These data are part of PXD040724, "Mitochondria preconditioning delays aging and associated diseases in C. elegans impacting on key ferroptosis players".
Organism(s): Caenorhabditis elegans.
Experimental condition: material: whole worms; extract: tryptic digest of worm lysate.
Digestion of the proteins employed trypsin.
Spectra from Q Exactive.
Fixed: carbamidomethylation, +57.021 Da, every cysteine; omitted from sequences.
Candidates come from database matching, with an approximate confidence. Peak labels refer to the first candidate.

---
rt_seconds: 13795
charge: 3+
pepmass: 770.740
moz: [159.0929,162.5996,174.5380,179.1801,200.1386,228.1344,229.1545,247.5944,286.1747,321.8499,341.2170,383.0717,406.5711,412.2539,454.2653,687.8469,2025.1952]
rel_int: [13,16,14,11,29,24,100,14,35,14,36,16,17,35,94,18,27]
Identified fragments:
229.1545,y2 +PL
286.1747,y3 +G
454.2653,y5 +PA
228.1344,b2 +NL
341.2170,b3 +I
412.2539,b4 +A
200.1386,a2
159.0929,imm W
Leading candidate: NLIAIAQVLEEGFNGWTPAGPL (0.90)
Modifications: none
Formula: C107H164N26O31
Matched intensity: 71%
Bond coverage: 6 of 21
Observed mass: 2309.198 Da
Order taken from the database: N1-L2, I5-T17, P18-A19, P21-L22